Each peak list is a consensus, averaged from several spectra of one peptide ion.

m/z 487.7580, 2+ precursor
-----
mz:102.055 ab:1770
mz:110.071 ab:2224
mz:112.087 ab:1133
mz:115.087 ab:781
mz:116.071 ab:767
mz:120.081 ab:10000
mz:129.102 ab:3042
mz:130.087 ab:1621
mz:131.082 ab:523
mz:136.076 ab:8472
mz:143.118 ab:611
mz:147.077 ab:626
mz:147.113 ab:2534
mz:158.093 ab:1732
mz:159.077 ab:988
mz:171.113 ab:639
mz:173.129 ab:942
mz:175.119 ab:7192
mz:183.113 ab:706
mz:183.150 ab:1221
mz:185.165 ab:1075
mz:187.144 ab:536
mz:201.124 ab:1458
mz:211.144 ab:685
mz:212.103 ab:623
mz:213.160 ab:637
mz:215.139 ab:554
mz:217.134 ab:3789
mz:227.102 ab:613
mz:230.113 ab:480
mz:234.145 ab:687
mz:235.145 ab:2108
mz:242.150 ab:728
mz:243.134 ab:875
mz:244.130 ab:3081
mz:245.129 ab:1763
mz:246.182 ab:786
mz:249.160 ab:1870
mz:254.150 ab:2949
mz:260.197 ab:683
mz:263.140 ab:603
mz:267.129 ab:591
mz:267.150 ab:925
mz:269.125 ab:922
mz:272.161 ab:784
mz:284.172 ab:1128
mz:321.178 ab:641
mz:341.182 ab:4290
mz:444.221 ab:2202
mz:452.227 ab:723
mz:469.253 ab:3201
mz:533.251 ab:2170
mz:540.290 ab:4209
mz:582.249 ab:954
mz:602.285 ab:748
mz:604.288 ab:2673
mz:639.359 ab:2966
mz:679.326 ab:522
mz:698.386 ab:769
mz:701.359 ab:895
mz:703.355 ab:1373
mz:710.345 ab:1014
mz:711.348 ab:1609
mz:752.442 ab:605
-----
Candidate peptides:
* ASLVAPM(+15.99)NR 0.99
Mods: oxidation on M7; Molecular formula: C40H71N13O13S; Bonds covered: 5 of 8; Protein match: Methyl-accepting chemotaxis protein I (tsr, P02942); Protein's organism: Escherichia coli
Fragment ions: 175.12 -> y1, 540.29 -> y5-CH4SO, 469.25 -> y4-CH4SO, 639.36 -> y6-CH4SO, 254.15 -> b3-H2O, 604.29 -> y5, 533.25 -> y4, 158.09 -> y1-NH3, 703.36 -> y6, 112.09 -> R-NH3 immonium, 159.08 -> b2, 272.16 -> b3, 752.44 -> y7-CH4SO, 267.13 -> y4 2+, 131.08 -> a2

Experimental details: organism=Escherichia coli. Method used for fragmentation: HCD.